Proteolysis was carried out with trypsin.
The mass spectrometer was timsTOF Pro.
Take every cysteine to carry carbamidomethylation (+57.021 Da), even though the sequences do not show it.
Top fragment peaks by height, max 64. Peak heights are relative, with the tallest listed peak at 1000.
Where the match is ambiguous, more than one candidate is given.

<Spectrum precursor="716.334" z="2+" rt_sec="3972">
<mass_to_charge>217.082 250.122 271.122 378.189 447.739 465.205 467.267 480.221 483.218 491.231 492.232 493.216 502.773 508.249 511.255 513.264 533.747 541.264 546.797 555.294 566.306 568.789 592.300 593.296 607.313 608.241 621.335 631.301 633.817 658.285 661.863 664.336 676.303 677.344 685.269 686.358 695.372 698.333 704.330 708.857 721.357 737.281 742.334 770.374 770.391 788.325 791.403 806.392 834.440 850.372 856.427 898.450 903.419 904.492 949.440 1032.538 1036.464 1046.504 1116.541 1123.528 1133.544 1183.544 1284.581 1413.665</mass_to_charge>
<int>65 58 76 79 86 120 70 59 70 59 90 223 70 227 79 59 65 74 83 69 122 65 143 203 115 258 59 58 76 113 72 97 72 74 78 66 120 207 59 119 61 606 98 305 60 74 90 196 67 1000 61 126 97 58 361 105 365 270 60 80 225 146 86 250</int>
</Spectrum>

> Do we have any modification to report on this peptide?
None to report.

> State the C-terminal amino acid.
Arginine, i.e. R.

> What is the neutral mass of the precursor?
1430.653 Da; that is (m/z − 1.00728) times 2.

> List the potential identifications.
FTFSVLEDGCTR
Estimated confidence: very strong, 99%

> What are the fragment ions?
465.205 b4-H2O | 483.218 b4 | 493.216 y4 | 608.241 y5 | 695.372 b6 | 737.281 y6 | 806.392 b7-H2O | 850.372 y7 | 949.440 y8 | 1036.464 y9 | 1183.544 y10 | 1284.581 y11

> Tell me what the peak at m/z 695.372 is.
The signal at m/z 695.372 is annotated b6: the first 6 residues (FTFSVL), charge 1+.

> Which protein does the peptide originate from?
Collagen, type I, alpha 2 (col1a2, A0A8C9ZCV4, Sander lucioperca), residues 1232 to 1243.